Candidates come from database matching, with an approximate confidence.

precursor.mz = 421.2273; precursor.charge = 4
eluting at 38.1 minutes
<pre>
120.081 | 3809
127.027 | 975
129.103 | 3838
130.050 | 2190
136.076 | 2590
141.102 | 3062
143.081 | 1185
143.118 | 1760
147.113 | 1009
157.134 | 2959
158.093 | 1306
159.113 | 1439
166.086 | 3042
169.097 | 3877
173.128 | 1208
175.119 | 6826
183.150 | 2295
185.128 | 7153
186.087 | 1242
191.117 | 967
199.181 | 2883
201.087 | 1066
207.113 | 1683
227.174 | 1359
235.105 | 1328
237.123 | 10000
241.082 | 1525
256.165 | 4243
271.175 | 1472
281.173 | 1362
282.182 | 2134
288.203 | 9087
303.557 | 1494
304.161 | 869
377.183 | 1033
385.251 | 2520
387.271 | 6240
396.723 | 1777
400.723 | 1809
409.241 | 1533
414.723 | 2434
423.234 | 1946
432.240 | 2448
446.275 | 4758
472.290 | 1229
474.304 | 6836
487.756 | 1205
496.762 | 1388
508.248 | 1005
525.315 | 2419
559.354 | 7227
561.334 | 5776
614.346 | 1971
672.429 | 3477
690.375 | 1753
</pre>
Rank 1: EKLHAVNAEESSVLR, 99%
Molecular formula: C71H120N22O25
Calculated monoisotopic mass: 1680.8795 Da
Mass error: +0.4 ppm
Bonds covered: 8 of 14
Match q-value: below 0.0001
Measured neutral mass: 1680.880 Da
Interpreted peaks:
288.203 y2
474.304 y4
175.119 y1
387.271 y3
561.334 y5
432.240 b8 2+
423.234 b8-H2O 2+
396.723 b7 2+
690.375 y6
271.175 y2-NH3
496.762 b9 2+
281.173 y5 2+
158.093 y1-NH3
487.756 b9-H2O 2+

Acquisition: This sample is of Bos taurus origin. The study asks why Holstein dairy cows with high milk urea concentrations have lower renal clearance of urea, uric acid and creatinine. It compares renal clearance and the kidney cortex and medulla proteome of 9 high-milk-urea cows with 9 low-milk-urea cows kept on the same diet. Sample details: strain: German Holstein; material: kidney cortex and medulla; medium: total mixed ration, 15% crude protein. The digest was prepared with trypsin. The instrument used was Q Exactive HF.